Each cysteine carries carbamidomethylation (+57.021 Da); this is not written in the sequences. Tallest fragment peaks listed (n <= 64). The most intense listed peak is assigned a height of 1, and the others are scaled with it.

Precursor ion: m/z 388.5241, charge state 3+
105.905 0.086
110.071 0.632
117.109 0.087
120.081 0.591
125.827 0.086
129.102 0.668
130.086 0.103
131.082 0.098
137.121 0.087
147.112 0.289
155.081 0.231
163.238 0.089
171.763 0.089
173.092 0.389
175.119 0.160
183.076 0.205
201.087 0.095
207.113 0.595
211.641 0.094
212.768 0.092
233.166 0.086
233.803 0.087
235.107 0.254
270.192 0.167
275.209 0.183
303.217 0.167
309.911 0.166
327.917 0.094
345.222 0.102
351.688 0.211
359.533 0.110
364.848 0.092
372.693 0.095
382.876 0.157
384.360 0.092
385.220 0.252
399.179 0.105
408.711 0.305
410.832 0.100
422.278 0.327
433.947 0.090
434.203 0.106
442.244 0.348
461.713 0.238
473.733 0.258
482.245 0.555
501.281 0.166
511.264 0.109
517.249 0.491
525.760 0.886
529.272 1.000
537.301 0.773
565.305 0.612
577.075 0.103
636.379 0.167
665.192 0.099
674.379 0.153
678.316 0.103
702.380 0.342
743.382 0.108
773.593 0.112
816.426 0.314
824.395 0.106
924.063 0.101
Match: [Acetyl]-ASFNHFDRK
Estimated probability: 0.99
Could also be: n/a
Monoisotopic mass: 1162.5520 Da; Precursor error: -1.3 ppm; Share of listed intensity explained: 53%; Cleavages seen: 7 of 8; Protein's organism: Homo sapiens; Precursor neutral mass: 1162.550 Da; Residues the ladder does not order: F6-D7
Peak assignments:
105.905 0.086 (n/a)
110.071 0.632 (Imm-H)
117.109 0.087 (n/a)
120.081 0.591 (Imm-F)
125.827 0.086 (n/a)
129.102 0.668 (y1-H2O)
130.086 0.103 (y1-NH3)
131.082 0.098 (n/a)
137.121 0.087 (n/a)
147.112 0.289 (y1)
155.081 0.231 (n/a)
163.238 0.089 (n/a)
171.763 0.089 (n/a)
173.092 0.389 (a2)
175.119 0.160 (n/a)
183.076 0.205 (b2-H2O)
201.087 0.095 (b2)
207.113 0.595 (int. SF-CO)
211.641 0.094 (n/a)
212.768 0.092 (n/a)
233.166 0.086 (n/a)
233.803 0.087 (n/a)
235.107 0.254 (int. SF)
270.192 0.167 (n/a)
275.209 0.183 (n/a)
303.217 0.167 (y2)
309.911 0.166 (n/a)
327.917 0.094 (n/a)
345.222 0.102 (n/a)
351.688 0.211 (y5^2+)
359.533 0.110 (n/a)
364.848 0.092 (n/a)
372.693 0.095 (n/a)
382.876 0.157 (n/a)
384.360 0.092 (n/a)
385.220 0.252 (n/a)
399.179 0.105 (int. FNH)
408.711 0.305 (y6^2+)
410.832 0.100 (n/a)
422.278 0.327 (n/a)
433.947 0.090 (n/a)
434.203 0.106 (n/a)
442.244 0.348 (n/a)
461.713 0.238 (n/a)
473.733 0.258 (y7-NH3^2+)
482.245 0.555 (y7^2+)
501.281 0.166 (n/a)
511.264 0.109 (n/a)
517.249 0.491 (y8-NH3^2+)
525.760 0.886 (y8^2+)
529.272 1.000 (n/a)
537.301 0.773 (n/a)
565.305 0.612 (y4)
577.075 0.103 (n/a)
636.379 0.167 (n/a)
665.192 0.099 (n/a)
674.379 0.153 (n/a)
678.316 0.103 (n/a)
702.380 0.342 (y5)
743.382 0.108 (n/a)
773.593 0.112 (n/a)
816.426 0.314 (y6)
824.395 0.106 (n/a)
924.063 0.101 (n/a)

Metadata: This sample is of Homo sapiens origin. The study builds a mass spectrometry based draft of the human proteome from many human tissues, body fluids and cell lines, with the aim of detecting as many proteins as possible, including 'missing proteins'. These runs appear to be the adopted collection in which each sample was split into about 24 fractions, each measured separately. The digestion used trypsin. The experiment used HCD for fragmentation.